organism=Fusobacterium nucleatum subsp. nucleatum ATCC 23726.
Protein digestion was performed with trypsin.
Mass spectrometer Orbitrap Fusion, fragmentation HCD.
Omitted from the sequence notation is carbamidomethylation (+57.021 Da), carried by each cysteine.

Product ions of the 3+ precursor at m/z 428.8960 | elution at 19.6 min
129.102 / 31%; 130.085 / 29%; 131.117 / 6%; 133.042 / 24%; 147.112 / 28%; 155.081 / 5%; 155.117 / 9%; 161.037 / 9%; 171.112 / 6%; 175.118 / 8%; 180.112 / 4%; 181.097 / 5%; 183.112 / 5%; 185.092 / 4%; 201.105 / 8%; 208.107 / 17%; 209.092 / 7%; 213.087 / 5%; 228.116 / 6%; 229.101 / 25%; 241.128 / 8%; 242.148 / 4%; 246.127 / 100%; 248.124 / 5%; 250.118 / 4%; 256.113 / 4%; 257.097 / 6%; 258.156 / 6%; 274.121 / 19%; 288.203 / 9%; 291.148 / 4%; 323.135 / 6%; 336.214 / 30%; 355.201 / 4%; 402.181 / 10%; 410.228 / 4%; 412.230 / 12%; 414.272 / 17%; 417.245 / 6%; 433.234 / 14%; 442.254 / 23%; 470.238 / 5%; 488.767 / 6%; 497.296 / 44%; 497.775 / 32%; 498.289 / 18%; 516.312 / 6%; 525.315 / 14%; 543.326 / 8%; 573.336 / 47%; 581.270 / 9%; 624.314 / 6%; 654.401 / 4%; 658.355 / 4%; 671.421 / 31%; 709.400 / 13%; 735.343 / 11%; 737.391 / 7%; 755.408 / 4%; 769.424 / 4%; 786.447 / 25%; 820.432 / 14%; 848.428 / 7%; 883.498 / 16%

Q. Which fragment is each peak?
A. y_1 (147.112); y_4 (414.272); y_6 (671.421); y_6++ (336.214); y_7 (786.447); y_8 (883.498); y_8++ (442.254); b_2 (274.121); b_3 (402.181); y_1-H2O (129.102); y_1-NH3 (130.085); y_7-NH3 (769.424); b_2-H2O (256.113); a_1 (133.042); a_2 (246.127); PG internal (155.081); GI internal (171.112); PD-CO internal (185.092); PD internal (213.087); LQ internal (242.148); TR internal (258.156); TRPG internal (412.230); PDTR internal (470.238); PDTRPG internal (624.314)

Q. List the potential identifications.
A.
- CLQPDTRPGIK (secure)

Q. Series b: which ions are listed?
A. b2 and b3.

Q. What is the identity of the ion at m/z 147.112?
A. It is y_1 at m/z 147.112: the last residue (K), charge 1+.

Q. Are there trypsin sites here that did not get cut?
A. Missed cleavages: none.